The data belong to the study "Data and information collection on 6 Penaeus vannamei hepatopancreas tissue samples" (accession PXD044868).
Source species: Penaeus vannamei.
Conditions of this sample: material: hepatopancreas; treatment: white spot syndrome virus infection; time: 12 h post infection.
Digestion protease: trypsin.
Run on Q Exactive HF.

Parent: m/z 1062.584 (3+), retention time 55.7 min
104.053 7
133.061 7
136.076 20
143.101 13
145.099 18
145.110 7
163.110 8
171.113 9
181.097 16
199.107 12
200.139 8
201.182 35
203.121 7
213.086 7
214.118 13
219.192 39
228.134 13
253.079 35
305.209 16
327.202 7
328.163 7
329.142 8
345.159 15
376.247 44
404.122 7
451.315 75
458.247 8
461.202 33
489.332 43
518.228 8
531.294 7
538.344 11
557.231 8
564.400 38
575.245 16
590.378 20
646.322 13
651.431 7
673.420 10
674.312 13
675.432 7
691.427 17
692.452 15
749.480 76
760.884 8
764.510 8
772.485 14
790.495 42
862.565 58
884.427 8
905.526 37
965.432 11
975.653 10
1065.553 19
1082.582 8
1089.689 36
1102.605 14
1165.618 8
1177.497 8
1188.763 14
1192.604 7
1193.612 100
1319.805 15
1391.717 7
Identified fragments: y1 +K[iTRAQ8plex] at 451.32, y2 +L at 564.40, y3 +Q at 692.45, y4 +G at 749.48, y5 +L at 862.57, y6 +I at 975.65, y7 +N at 1089.69, y8 +V at 1188.76, y9 +M at 1319.81, b1 +[iTRAQ8plex]-A at 376.25, b2 +I at 489.33, b3 +T at 590.38, b4 +T at 691.43, b5 +V at 790.50, b6 +D at 905.53, b7 +C[Carbamidomethyl] at 1065.55, b8 +Q at 1193.61, b10 +PT at 1391.72, y3-NH3 at 675.43, b4-H2O at 673.42, b5-H2O at 772.49, a8 at 1165.62, int. LG at 171.11, int. PT-H2O at 181.10, int. PT at 199.11, int. NI-CO at 200.14, int. VN at 214.12, int. NI at 228.13, int. VNI at 327.20, int. DGGV at 329.14, int. MVN at 345.16, int. DC[Carbamidomethyl]Q at 404.12, int. PTFD at 461.20, int. PTFDGG at 575.25, Imm-M at 104.05, tag ion at 305.21
Putative peptide: [iTRAQ8plex]-AITTVDC[Carbamidomethyl]QPTFDGGVMVNILGQLK[iTRAQ8plex] 90%
Mods: an iTRAQ 8-plex tag on the N-terminus, carbamidomethylation on C7 and an iTRAQ 8-plex tag on K24
Theoretical neutral mass: 3184.7086 Da
Backbone bonds with an ion: 18 of 23
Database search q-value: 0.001
From protein: NTF2-related export protein (C7M84_005302, A0A423TI37)
Residues: 71-94
Taxon: Penaeus vannamei
Observed mass: 3184.730 Da
Order not shown by the fragments: P9-T10, F11-V15